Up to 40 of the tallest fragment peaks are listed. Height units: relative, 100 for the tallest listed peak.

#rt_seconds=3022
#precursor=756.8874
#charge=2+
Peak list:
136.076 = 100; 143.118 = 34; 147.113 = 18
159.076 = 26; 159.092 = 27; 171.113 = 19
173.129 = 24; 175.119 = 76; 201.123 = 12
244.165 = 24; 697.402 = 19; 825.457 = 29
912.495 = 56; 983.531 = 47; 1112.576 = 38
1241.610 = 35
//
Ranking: {"TGIEEASGAFVYLR": 0.99}
Modifications: none; Chemical formula: C68H105N17O22; Monoisotopic mass: 1511.7620 Da; Precursor error: -1.2 ppm; Cleavages seen: 8 of 13; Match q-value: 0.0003; Protein match: Tyrosine-protein phosphatase non-receptor type (PTPN6, F6U9W6); Position in protein: 199-212; Measured neutral mass: 1511.760 Da; Order taken from the database: T1-G2, G8-A9, F10-L13
Labelled peaks: imm. Y 136.076, int(GI-CO) 143.118, b(2) 159.076, int(GI) 171.113, y(1) 175.119, a(3) 244.165, y(5) 697.402, y(7) 825.457, y(8) 912.495, y(9) 983.531, y(10) 1112.576, y(11) 1241.610

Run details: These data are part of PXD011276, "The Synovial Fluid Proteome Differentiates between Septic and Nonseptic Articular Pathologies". The origin of the sample is Equus caballus. Peptides were produced with trypsin as the protease. What were the spectra measured on? Q Exactive.